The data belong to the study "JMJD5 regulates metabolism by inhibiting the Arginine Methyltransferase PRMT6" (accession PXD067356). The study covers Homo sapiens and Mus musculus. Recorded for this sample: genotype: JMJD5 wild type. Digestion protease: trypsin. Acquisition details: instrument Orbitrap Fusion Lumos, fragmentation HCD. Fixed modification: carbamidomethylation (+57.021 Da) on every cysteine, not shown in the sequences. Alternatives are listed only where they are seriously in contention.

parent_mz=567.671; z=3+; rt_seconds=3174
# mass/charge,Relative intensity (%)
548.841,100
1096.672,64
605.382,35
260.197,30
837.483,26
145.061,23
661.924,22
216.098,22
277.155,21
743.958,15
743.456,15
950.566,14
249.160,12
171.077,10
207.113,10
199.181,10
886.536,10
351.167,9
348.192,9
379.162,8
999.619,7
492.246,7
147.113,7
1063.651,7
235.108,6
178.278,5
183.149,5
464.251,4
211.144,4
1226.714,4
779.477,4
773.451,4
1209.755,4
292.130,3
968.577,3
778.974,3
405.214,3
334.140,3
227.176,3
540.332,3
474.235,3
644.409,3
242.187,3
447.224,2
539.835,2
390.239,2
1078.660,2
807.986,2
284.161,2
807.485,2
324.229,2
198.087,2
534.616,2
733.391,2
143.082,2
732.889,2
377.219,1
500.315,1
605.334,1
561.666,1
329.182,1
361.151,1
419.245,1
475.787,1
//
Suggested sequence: SGAYLIPLLERLDLK
Probability correct: 99%
Mods: none; Order not shown by the fragments: R11-D13
Peak labels: 145.061 = b2, 147.113 = y1, 183.149 = int. IP-CO, 198.087 = b3-H2O, 199.181 = int. LI-CO, 207.113 = int. AY-CO, 211.144 = int. IP, 216.098 = b3, 227.176 = int. LI, 235.108 = int. AY, 242.187 = y2-H2O, 249.160 = int. YL-CO, 260.197 = y2, 277.155 = int. YL, 292.130 = int. GAY, 324.229 = int. LIP, 348.192 = int. AYL, 351.167 = a4, 361.151 = b4-H2O, 379.162 = b4, 390.239 = int. YLI, 405.214 = int. GAYL, 464.251 = a5, 474.235 = b5-H2O, 492.246 = b5, 500.315 = y8 2+, 539.835 = y9-H2O 2+, 540.332 = y9-NH3 2+, 548.841 = y9 2+, 561.666 = prec-H2O 3+, 605.334 = b6, 605.382 = y10 2+, 644.409 = y5, 661.924 = y11 2+, 743.456 = y12 2+, 743.958 = y12 2+ isotope, 773.451 = y6, 778.974 = y13 2+, 779.477 = y13 2+ isotope, 807.485 = y14 2+, 807.986 = y14 2+ isotope, 886.536 = y7, 999.619 = y8, 1078.660 = y9-H2O, 1096.672 = y9, 1209.755 = y10